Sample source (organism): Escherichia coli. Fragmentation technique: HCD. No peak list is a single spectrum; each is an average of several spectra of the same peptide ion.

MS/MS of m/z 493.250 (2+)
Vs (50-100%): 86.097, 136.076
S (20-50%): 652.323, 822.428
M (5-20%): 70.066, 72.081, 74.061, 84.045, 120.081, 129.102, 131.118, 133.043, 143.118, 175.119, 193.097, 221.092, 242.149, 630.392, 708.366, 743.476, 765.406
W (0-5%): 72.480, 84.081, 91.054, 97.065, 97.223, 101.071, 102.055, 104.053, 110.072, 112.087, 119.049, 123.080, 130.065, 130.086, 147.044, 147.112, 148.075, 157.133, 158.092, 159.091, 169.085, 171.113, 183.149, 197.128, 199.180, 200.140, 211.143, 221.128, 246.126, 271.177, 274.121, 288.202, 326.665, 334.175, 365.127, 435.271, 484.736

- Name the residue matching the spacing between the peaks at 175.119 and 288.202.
  The separation is 113.083, consistent with leucine or isoleucine (L/I) at residue mass 113.084.

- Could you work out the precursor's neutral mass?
  (m/z − 1.00728) × 2 = 984.485 Da.

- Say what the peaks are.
  y1	175.12
y2	288.20
y3	435.27
y5	652.32
y5^2	326.67
y6	765.41
y7	822.43
b2	221.09
b3	334.18
y1-NH3	158.09
y2-NH3	271.18
a2	193.10
precursor-NH3^2	484.74
int GL-CO	143.12
int GL	171.11
int LC(+57.02)-CO	246.13
int LC(+57.02)	274.12
int C(+57.02)GF	365.13
immonium L/I	86.10
immonium R-NH3	112.09
immonium F	120.08
immonium C(cam)	133.04
immonium Y	136.08

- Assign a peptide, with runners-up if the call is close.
  - YGLC(+57.02)GFIR 99%

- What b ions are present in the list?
  b2 and b3.

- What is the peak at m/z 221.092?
  It is b2 at m/z 221.092: the first 2 residues (YG), charge 1+.

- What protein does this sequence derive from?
  Putative lipopolysaccharide biosynthesis O-acetyl transferase WbbJ (wbbJ, P37750), residues 9 to 16.